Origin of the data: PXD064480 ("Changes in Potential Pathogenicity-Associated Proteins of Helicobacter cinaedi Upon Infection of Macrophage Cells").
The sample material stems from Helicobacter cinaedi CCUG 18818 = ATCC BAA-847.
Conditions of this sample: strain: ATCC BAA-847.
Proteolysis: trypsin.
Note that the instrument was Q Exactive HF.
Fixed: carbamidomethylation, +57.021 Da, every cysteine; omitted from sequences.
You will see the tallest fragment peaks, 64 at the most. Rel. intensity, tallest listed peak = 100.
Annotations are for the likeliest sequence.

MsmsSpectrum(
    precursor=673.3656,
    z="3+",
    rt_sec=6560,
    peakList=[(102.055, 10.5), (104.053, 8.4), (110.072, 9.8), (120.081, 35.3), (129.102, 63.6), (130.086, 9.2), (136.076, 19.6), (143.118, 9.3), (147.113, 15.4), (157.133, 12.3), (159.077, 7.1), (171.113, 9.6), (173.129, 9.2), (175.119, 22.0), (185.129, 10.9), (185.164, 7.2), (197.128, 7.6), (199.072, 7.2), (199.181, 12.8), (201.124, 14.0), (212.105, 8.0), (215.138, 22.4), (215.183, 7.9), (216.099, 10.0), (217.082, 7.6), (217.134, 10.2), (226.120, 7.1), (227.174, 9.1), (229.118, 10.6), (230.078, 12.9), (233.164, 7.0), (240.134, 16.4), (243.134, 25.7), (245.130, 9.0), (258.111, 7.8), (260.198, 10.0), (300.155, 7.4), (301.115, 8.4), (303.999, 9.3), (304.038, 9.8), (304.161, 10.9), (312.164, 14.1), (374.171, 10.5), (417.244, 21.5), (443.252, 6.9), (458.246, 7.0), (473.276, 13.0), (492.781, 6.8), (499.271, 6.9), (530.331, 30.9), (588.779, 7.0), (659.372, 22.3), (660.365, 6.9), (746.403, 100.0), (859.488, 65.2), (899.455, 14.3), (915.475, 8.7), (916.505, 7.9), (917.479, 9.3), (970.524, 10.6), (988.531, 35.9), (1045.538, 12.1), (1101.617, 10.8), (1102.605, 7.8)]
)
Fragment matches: 175.12 [y1 +R], 304.16 [y2 +E], 417.24 [y3 +I], 530.33 [y4 +L], 659.37 [y5 +E], 746.40 [y6 +S], 859.49 [y7 +L], 988.53 [y8 +E], 1101.62 [y9 +L], 917.48 [b8], 970.52 [y8-H2O], 240.13 [b2-H2O], 899.46 [b8-H2O], 102.06 [a1], 157.13 [internal AL-CO], 159.08 [internal SA], 173.13 [internal LS-CO], 185.13 [internal AL], 199.07 [internal ES-H2O], 199.18 [internal LI-CO], 201.12 [internal LS], 215.14 [internal LE-CO], 217.08 [internal ES], 217.13 [internal PF-CO], 227.17 [internal LI], 243.13 [internal LE], 245.13 [internal PF], 374.17 [internal PFE], 443.25 [internal LELS], 120.08 [immonium F]
Best hit: EKKPFESALELSELIER
P(correct): 99%
Runners-up: none
Elemental formula: C90H148N22O30 | Explained intensity: 61% | Bond coverage: 9 of 16 | Protein match: Ribosomal RNA small subunit methyltransferase H (mraW, A0AAI8QH50) | Residues: 168-184 | Measured neutral mass: 2017.075 Da | Order not fixed by the main ion series: E1-A8